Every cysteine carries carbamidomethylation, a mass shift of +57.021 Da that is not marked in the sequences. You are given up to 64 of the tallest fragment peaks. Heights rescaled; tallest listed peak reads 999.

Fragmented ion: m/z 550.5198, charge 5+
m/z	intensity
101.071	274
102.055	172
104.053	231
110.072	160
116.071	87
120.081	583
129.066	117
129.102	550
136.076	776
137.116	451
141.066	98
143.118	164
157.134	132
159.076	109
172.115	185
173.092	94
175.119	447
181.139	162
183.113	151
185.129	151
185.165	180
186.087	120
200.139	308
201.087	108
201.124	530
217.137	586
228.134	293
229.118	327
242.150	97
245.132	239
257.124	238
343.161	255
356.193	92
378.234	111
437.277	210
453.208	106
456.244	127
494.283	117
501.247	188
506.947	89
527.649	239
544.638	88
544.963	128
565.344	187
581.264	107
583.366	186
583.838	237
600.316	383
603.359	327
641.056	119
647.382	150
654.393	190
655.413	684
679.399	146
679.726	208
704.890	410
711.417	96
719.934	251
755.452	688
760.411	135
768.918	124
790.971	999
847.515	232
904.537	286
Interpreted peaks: 175.119 -> y1 | 655.413 -> y12^2+ | 437.277 -> y12^3+ | 719.934 -> y13^2+ | 755.452 -> y14^2+ | 790.971 -> y15^2+ | 527.649 -> y15^3+ | 847.515 -> y16^2+ | 565.344 -> y16^3+ | 904.537 -> y17^2+ | 603.359 -> y17^3+ | 641.056 -> y18^3+ | 679.399 -> y19^3+ | 245.132 -> b2 | 501.247 -> b5 | 600.316 -> b6 | 711.417 -> y13-NH3^2+ | 217.137 -> a2 | 129.066 -> internal AG | 157.134 -> internal IA-CO | 173.092 -> internal AE-CO | 185.129 -> internal IA | 186.087 -> internal GQ | 200.139 -> internal KA | 201.087 -> internal AE | 201.124 -> internal LD-CO | 228.134 -> internal QV | 229.118 -> internal LD | 242.150 -> internal IAG | 257.124 -> internal AGQ | 343.161 -> internal DIN | 356.193 -> internal AGQV | 456.244 -> internal QVLD | 101.071 -> immonium Q | 102.055 -> immonium E | 104.053 -> immonium M
Possible sequences:
1. MIAGQVLDINLAAEPKVNRGKAGVKR 90%
From protein: Heterogeneous nuclear ribonucleoproteins C1/C2 (HNRNPC, P07910) | Protein positions: 74-99 | Protein's organism: Homo sapiens | Neutral mass: 2747.563 Da

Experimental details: Biological source: Homo sapiens. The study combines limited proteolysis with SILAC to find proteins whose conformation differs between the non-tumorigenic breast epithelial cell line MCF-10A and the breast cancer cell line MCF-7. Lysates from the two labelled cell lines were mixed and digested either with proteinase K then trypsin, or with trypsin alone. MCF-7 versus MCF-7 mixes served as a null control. The sample: strain: MCF-7; material: cell lysate; method: SILAC, Q Exactive; silac pair: MCF-7 vs MCF-7 control. Digestion protease: trypsin. The fragmentation method was HCD.